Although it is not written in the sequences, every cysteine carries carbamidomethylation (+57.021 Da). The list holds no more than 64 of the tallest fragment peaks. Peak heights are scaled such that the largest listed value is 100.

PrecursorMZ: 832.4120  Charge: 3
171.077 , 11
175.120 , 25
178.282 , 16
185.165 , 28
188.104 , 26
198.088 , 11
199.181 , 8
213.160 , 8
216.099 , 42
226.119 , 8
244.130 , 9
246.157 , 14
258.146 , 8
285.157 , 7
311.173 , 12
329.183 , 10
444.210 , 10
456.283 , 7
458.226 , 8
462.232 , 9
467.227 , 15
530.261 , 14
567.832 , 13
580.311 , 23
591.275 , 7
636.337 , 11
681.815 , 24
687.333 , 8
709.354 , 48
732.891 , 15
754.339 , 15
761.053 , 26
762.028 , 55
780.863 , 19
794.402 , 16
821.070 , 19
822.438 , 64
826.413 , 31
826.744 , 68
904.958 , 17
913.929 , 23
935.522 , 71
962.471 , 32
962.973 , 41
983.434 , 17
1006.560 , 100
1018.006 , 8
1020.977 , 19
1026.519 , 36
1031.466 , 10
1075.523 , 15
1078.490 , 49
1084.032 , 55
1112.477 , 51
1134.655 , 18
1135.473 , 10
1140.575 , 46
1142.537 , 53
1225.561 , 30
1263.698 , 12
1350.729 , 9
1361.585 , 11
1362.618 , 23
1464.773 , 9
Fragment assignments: y1 +R = 175.120, y3 +YE = 467.227, y4 +I = 580.311, y5 +E = 709.354, y6 +L = 822.438, y7 +L = 935.522, y8 +A = 1006.560, y9 +K = 1134.655, y9^2 = 567.832, y11 +TD = 1350.729, y12 +N = 1464.773, y12^2 = 732.891, y15^2 +NTE = 904.958, y16^2 +D = 962.471, y17^2 +K = 1026.519, y18^2 +D = 1084.032, y19^2 +L = 1140.575, y20^3 +T = 794.402, b2 +NT = 216.099, b3 +L = 329.183, b4 +D = 444.210, b6 +KD = 687.333, b9 +NTE = 1031.466, b12 +NTD = 1361.585, b14^2 +KA = 780.863, y17-17^2 = 1018.006, y18-17^2 = 1075.523, b2-18 = 198.088, b3-18 = 311.173, a2 = 188.104, p-18^3 = 826.413, p-17^3 = 826.744, internal DK = 244.130, y16^2+i = 962.973
Putative peptide: NTLDKDNTENTDKALLEIYER
Estimated probability: 0.99
Precursor mass error: -1.8 ppm | Explained intensity: 61% | Cleavages seen: 16 of 20 | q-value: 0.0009 | Stretches of unproven order: N7-E9, T11-D12, Y19-E20

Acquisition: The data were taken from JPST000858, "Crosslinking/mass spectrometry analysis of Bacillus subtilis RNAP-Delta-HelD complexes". Crosslinking mass spectrometry was used to probe how binding of the delta subunit and HelD reshapes Bacillus subtilis RNA polymerase. RNAP purified from a helD/rpoE deletion strain was assembled alone, with delta, with HelD, or with both. Each complex was crosslinked with sulfo-SDA and analysed unfractionated and as size-exclusion fractions enriched for crosslinked peptides. Sample details: organism: Bacillus subtilis; material: purified RNA polymerase complex; genotype: RNAP from helD and rpoE (delta) deletion strain; treatment: delta and HelD added; extract: SEC-enriched crosslinked peptides; fraction: SEC fraction 7. The protein sample was treated with trypsin for digestion. Measurements were performed with Orbitrap Fusion Lumos as the instrument.